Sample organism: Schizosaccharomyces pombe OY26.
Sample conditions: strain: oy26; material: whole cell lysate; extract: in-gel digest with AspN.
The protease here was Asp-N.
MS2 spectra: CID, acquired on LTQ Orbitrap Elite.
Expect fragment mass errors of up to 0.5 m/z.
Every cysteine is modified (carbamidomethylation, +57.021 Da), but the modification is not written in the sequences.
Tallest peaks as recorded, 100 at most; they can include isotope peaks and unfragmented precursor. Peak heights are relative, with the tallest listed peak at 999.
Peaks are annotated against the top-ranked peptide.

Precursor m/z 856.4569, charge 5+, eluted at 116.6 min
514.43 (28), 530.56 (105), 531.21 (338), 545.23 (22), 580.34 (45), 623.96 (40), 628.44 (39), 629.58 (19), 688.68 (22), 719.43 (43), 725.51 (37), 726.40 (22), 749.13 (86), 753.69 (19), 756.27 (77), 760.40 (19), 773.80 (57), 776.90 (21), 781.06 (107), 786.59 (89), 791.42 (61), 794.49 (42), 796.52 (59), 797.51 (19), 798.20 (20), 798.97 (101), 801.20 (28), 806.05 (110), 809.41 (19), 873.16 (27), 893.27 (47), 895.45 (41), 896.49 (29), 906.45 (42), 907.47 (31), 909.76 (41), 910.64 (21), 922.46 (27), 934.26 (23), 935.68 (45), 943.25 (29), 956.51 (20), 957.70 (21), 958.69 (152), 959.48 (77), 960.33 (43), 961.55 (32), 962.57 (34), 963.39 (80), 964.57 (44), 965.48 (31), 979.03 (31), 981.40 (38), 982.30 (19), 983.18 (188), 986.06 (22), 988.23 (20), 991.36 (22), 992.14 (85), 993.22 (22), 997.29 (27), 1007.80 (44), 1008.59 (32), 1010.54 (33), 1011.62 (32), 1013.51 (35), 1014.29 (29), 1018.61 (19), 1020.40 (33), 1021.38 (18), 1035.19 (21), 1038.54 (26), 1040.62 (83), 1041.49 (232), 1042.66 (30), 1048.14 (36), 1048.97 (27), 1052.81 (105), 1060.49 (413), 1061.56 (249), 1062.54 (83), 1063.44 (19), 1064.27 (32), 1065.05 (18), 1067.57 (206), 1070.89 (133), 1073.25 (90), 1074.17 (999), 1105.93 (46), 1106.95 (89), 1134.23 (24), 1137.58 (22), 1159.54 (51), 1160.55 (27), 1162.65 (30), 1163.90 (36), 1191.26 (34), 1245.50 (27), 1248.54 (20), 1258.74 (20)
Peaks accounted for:
y4: 514.43
y5: 628.44
y6: 791.42
y7: 906.45
y9: 1060.49
y9++: 531.21
y10: 1159.54
b5: 545.23
b9: 981.40
b11: 1137.58
b18++: 992.14
b19++: 1041.49
b26+++: 958.69
b28+++: 1040.62
y5 isotope: 629.58
b9 isotope: 982.30
y9 isotope: 1061.56
y10 isotope: 1160.55
Best candidate: TKDAESTM(ox)TVGTYLAQRLVEIGIKNHFVVPGDYNLRLL
P(correct): 99%
Calculated monoisotopic mass: 4277.2518 Da
Error: -0.9 ppm
Explained intensity: 29%
Measured neutral mass: 4277.248 Da
Order not fixed by the main ion series: T1-E5, S6-T9, V10-G11, T12-L18, E20-H26, F27-V28, P30-G31, L35-L38